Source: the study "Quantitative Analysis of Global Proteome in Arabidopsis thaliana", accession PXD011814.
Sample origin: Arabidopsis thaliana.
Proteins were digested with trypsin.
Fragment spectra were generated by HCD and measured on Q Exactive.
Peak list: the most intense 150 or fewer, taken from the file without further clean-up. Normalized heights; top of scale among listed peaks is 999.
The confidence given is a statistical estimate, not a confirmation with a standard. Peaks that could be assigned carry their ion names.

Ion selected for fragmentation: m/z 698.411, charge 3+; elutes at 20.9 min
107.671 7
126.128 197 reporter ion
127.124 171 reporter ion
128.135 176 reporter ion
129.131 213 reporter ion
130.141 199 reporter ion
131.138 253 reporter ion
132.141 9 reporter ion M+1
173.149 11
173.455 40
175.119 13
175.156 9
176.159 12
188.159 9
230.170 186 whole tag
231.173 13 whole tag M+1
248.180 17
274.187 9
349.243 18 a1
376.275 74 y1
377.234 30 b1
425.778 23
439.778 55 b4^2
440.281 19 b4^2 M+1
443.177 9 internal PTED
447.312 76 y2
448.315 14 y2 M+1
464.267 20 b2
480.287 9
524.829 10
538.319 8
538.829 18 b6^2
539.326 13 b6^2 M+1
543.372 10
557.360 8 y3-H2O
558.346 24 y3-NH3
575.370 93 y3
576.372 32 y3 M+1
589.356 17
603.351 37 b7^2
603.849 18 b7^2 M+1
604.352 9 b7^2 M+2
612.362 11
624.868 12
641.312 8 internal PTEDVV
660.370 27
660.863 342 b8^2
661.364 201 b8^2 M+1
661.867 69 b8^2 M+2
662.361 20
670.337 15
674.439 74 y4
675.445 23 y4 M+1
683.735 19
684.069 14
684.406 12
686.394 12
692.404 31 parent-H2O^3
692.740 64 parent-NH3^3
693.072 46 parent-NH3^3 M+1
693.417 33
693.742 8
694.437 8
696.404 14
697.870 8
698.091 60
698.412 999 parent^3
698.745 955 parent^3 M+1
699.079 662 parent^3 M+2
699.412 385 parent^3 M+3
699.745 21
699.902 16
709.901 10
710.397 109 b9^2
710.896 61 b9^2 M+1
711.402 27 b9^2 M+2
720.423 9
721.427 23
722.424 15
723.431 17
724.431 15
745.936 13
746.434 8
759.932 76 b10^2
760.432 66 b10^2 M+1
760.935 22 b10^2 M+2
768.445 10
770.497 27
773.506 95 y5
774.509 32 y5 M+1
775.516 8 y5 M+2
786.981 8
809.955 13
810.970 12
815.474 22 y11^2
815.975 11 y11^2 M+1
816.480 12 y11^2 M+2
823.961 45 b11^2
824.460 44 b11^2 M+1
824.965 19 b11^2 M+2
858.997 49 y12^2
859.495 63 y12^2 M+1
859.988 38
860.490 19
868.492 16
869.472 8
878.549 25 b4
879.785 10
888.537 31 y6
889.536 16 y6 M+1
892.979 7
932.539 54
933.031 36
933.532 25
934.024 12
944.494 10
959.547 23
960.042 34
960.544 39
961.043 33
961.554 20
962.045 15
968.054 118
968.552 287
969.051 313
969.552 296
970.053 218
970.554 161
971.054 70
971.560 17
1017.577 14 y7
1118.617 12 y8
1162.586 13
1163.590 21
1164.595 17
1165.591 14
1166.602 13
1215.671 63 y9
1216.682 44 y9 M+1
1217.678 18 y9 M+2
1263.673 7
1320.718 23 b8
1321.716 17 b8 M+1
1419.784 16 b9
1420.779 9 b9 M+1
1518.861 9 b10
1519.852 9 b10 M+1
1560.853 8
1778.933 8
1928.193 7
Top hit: [+229.1629]-FSGK[+229.1629]PTEDVVQAK[+229.1629]
Posterior probability: 99%
Mods: a TMT 6/10/11-plex tag on the N-terminus, a TMT 6/10/11-plex tag on K4 and a TMT 6/10/11-plex tag on K13
Calculated monoisotopic mass: 2092.2137 Da
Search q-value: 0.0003
Residues whose order the peaks leave open: G3-K4